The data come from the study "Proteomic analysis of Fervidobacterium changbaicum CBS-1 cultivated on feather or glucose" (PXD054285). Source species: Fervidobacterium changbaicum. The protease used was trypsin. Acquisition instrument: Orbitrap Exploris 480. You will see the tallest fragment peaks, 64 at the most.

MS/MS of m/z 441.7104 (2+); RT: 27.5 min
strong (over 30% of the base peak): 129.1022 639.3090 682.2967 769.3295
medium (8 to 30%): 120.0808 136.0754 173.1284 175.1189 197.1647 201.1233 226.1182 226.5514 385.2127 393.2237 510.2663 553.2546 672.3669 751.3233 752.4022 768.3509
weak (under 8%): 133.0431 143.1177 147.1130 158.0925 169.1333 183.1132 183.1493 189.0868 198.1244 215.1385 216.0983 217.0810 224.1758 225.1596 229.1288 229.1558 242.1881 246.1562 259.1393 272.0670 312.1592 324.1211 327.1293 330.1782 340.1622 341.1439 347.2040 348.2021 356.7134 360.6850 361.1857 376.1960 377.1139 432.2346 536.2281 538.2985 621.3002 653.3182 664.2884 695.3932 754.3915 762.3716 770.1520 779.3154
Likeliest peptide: ISEC[+57.0215]FAR
Certainty: 99%
Lower-ranked matches: none
Calculated monoisotopic mass: 881.4065 Da
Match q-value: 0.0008
Fragment matches:
immonium F 120.08
immonium C(cam) 133.04
y1-NH3+ 158.09
a2+ 173.13
y1+ 175.12
b2-H2O+ 183.11
int. SE-CO 189.09
b2+ 201.12
int. SE 217.08
y2-NH3+ 229.13
y2+ 246.16
b3-H2O+ 312.16
y3-NH3+ 376.20
int. SEC[+57.0215] 377.11
y3+ 393.22
y4-NH3+ 536.23
y4+ 553.25
y5-H2O+ 664.29
y5+ 682.30
y6-H2O+ 751.32
y6+ 769.33